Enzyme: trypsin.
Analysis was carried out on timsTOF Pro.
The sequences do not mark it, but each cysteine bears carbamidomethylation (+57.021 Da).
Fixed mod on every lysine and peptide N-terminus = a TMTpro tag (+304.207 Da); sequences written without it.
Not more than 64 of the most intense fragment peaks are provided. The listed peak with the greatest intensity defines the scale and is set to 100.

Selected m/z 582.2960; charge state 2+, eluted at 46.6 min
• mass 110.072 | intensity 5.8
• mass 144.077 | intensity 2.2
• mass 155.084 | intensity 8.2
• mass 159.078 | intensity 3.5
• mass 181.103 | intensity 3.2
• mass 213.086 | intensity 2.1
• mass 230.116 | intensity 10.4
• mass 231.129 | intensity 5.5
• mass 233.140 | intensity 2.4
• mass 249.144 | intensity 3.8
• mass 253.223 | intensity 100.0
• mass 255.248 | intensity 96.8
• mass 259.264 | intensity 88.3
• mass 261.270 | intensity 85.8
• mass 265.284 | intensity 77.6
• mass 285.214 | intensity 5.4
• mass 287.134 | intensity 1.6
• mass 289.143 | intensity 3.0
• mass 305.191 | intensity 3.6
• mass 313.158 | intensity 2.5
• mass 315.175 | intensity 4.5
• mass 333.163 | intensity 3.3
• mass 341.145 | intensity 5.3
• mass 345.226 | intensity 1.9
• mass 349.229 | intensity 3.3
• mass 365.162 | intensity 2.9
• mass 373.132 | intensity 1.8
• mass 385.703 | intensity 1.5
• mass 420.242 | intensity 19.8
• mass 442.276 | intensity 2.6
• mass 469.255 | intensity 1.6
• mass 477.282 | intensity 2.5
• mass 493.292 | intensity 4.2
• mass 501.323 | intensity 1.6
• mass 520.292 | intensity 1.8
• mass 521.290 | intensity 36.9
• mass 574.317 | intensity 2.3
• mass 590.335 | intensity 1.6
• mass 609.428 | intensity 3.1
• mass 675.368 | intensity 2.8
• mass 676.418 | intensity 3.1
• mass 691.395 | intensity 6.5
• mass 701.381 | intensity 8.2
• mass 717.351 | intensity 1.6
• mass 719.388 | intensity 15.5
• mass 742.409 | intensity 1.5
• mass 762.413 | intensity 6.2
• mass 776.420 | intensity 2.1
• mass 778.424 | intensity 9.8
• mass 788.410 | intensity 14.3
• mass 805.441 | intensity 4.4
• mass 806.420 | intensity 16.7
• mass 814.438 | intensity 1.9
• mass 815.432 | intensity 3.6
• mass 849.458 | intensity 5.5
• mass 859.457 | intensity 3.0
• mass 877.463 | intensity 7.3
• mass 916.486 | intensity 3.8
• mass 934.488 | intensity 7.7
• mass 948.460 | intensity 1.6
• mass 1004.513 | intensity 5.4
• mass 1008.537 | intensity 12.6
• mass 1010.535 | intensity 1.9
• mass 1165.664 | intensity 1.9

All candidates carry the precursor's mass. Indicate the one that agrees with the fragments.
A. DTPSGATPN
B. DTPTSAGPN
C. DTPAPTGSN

Pick B, DTPTSAGPN.

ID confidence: very strong, 99%
What each peak is: 521.290 -> b2, 420.242 -> b1, 806.420 -> b5, 719.388 -> b4, 788.410 -> b5-H2O, 230.116 -> y2, 778.424 -> a5, 701.381 -> b4-H2O, 934.488 -> b7, 877.463 -> b6, 691.395 -> a4, 341.145 -> y4-NH3, 493.292 -> a2, 916.486 -> b7-H2O, 859.457 -> b6-H2O, 213.086 -> y2-NH3, 287.134 -> y3